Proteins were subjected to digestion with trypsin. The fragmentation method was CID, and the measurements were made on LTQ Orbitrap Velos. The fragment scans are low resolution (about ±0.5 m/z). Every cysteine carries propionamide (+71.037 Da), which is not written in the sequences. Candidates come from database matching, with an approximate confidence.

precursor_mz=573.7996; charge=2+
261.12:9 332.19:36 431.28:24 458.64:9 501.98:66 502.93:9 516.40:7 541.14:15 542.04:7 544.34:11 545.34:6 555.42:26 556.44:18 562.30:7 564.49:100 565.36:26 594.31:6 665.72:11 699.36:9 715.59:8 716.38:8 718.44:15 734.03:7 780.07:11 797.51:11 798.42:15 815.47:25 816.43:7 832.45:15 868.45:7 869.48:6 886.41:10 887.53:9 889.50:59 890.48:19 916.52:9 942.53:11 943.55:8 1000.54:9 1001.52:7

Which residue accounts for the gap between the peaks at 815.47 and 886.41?
The residue matching the gap of 70.94 is alanine (A), residue mass 71.04.

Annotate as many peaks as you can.
| m/z | ion |
|---|---|
| 261.12 | y2 |
| 332.19 | y3 |
| 431.28 | y4 |
| 501.98 | y9^2 |
| 544.34 | y5 |
| 564.49 | precursor-H2O^2 |
| 699.36 | b7-NH3 |
| 716.38 | b7 |
| 718.44 | y6 |
| 797.51 | b8-H2O |
| 798.42 | b8-NH3 |
| 815.47 | b8 |
| 816.43 | b8+i |
| 832.45 | y7 |
| 868.45 | b9-H2O |
| 886.41 | b9 |
| 889.50 | y8 |
| 890.48 | y8+i |
| 1000.54 | b10 |
| 1001.52 | b10+i |

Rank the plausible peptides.
SGIGNCIVANK
Probability correct: 99%
Alternative assignments: none close

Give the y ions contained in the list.
y2, y3, y4, y5, y6, y7, y8 and y9.